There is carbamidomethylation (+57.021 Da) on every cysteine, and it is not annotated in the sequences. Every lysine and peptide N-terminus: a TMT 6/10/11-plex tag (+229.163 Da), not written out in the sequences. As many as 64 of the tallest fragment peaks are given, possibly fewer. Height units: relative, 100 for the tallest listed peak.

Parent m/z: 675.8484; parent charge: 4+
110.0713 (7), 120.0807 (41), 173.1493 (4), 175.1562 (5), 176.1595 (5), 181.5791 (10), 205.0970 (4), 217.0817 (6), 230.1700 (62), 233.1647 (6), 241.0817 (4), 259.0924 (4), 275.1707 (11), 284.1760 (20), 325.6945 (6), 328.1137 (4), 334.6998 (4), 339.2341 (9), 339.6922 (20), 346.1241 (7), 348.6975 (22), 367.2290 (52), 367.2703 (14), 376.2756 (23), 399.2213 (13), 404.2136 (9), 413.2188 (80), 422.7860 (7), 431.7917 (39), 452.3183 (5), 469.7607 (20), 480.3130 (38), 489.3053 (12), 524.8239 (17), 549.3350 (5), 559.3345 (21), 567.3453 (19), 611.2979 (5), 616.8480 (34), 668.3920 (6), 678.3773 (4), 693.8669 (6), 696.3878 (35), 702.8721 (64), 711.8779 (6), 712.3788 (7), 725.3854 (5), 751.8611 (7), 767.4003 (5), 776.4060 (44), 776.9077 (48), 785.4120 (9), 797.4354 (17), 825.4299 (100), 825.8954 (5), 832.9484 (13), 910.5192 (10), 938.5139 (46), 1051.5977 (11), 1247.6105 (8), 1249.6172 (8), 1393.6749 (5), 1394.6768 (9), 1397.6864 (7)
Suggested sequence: HISEELLFGDDS[+79.9663]ADEKK, 0.99
Chemical formula: C107[13C]12H190N24[15N]3O41P; Explained intensity: 88%; Bonds covered: 13 of 16; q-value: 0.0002; From protein: Pre-mRNA-splicing factor CWC22, putative (PF3D7_1238300, Q8I540); Residues: 677-693; Species: Plasmodium falciparum; Precursor neutral mass: 2699.364 Da; Residues the ladder does not order: G9-S12
Peak labels: y1 376.2756, y2^2 367.2703, y3^2 431.7917, y4^2 489.3053, y5^2 524.8239, y9^2 751.8611, b1 367.2290, b2 480.3130, b3 567.3453, b3^2 284.1760, b4 696.3878, b4^2 348.6975, b5 825.4299, b5^2 413.2188, b6 938.5139, b6^2 469.7607, b7 1051.5977, y3-H2O^2 422.7860, y6-H3PO4^2 559.3345, y7-H3PO4^2 616.8480, y9-H3PO4^2 702.8721, y10-H3PO4^2 776.4060, y11-H3PO4^2 832.9484, b3-H2O 549.3350, b3-H2O^2 275.1707, b4-H2O 678.3773, b4-H2O^2 339.6922, b5-H2O^2 404.2136, a1 339.2341, a2 452.3183, a4 668.3920, a5 797.4354, a6 910.5192, internal FG 205.0970, internal SE 217.0817, internal EE-H2O 241.0817, internal EE 259.0924, internal SEE-H2O 328.1137, internal SEE 346.1241, Imm-H 110.0713, Imm-F 120.0807, whole tag 230.1700, y10-H3PO4^2 isotope 776.9077

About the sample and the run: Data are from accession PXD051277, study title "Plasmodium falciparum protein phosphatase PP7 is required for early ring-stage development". The sample material stems from Plasmodium falciparum 3D7. The peptides come from proteins digested with trypsin. Instrument: Orbitrap Eclipse; fragmentation: HCD.